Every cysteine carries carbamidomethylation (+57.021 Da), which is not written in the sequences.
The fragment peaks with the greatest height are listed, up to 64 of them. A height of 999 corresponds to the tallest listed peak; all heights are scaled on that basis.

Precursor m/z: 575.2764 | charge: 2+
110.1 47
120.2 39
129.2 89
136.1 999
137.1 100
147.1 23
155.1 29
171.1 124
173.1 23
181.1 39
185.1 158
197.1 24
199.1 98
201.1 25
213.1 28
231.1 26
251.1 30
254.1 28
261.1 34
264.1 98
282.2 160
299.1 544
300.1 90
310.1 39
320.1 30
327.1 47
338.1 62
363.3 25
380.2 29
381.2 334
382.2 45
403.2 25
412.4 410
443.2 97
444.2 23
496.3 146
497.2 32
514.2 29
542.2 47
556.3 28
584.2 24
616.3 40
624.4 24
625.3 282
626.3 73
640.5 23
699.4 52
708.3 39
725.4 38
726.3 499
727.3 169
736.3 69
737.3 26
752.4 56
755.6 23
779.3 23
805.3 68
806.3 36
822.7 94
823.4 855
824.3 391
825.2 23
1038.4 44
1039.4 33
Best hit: YYPTEDVPR[Label:13C(6)15N(4)] - 99%
Modified residues: a heavy SILAC label on R9
Formula: C46[13C]6H74N8[15N]4O17
Calculated mass: 1148.5378 Da
Precursor mass error: +0.4 ppm
Bonds covered: 7 of 8
Organism: Homo sapiens
Measured neutral mass: 1148.538 Da
Peak annotations:
y7+ 823.4
a2+ 299.1
y6+ 726.3
y7++ 412.4
y7+ isotope 824.3
y3+ 381.2
y5+ 625.3
y6+ isotope 727.3
y2+ 282.2
y1+ 185.1
y4+ 496.3
y2-H2O+ 264.1
y7-H2O+ 805.3
b2+ 327.1
y3+ isotope 382.2
y6-H2O+ 708.3
y7-H2O+ isotope 806.3

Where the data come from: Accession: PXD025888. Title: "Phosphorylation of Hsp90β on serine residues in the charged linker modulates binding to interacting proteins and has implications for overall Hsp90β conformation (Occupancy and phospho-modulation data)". Source species: Homo sapiens. The experiment used Orbitrap Fusion as its mass spectrometer. Fragments were measured at unit resolution, so match them within 0.5 m/z.